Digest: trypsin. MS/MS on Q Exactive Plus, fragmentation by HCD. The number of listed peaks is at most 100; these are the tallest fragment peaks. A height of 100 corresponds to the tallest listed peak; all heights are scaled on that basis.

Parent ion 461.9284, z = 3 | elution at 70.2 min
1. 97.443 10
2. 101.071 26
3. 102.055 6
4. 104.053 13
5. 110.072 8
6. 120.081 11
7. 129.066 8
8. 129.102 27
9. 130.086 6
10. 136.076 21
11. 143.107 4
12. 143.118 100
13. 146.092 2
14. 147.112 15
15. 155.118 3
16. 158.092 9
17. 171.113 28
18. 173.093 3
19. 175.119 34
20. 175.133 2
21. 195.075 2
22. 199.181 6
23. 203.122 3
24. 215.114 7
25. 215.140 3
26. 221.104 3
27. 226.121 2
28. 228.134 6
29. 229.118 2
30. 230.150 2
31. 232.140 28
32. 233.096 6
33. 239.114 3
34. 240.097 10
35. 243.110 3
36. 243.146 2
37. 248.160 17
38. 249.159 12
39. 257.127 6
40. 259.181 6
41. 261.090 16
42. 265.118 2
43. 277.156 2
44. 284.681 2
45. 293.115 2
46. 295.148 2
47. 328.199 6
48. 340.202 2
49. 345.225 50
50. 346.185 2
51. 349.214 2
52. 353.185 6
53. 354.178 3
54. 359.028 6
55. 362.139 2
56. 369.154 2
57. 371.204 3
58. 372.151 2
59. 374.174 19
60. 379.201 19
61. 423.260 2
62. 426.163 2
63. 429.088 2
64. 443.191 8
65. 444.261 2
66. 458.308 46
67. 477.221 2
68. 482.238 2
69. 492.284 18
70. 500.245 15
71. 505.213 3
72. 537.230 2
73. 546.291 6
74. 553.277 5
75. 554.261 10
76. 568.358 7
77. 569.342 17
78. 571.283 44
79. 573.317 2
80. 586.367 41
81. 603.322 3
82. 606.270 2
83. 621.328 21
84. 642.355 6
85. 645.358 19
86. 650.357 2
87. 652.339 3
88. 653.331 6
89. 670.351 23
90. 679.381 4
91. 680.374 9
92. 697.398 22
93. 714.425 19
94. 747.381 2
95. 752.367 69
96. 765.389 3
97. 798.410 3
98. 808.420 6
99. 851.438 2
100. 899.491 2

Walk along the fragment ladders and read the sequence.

With m/z 461.9284 and charge 3+, the precursor has a neutral mass of 1382.763 Da.

From a start of water plus a proton (19.018), the y ions read from the C-terminal end:
y1 175.119: +156.101 = R
y2 232.140: +57.021 = G
y3 345.225: +113.085 = L/I
y4 458.308: +113.083 = L/I
y5 586.367: +128.059 = Q
y6 714.425: +128.058 = Q
From the last y ion to the intact peptide (MH+): 669.35 = a gap, left open

From a start of one proton (1.007), the b ions read from the N-terminal end:
b2 243.146: +242.139 = possibly E + L/I, or K + N
b3 371.204: +128.058 = Q
b4 500.245: +129.041 = E
b5 571.283: +71.038 = A
b6 670.351: +99.068 = V
b7 798.410: +128.059 = Q

That gives {242.139}QEAVQQLLGR; these steps do not settle the rest. L stands for leucine or isoleucine, which have the same mass.

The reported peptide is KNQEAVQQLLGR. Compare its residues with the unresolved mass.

242.139 = KN (calculated 242.138)
Peptide mass: 1382.763 Da (calculated).

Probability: 0.99
Peaks accounted for: immonium Q = 101.071, immonium E = 102.055, y1-NH3 = 158.092, y1 = 175.119, y2-NH3 = 215.114, b2-NH3 = 226.121, y2 = 232.140, b2 = 243.146, y3-NH3 = 328.199, y3 = 345.225, b3-NH3 = 354.178, b3 = 371.204, NQE internal = 372.151, NQEA internal = 443.191, y4 = 458.308, b4-H2O = 482.238, b4 = 500.245, b5-H2O = 553.277, b5-NH3 = 554.261, y5-NH3 = 569.342, b5 = 571.283, y5 = 586.367, a6 = 642.355, b6-H2O = 652.339, b6-NH3 = 653.331, b6 = 670.351, y6-NH3 = 697.398, y6 = 714.425, b7 = 798.410
Probable co-eluting peptide: AVMEIMTK (2+, m/z 461.74): y1 = 147.112, b2 = 171.113, y2 = 248.160, y3 = 379.201, y4 = 492.284, y5 = 621.328, y6 = 752.367, y7 = 851.438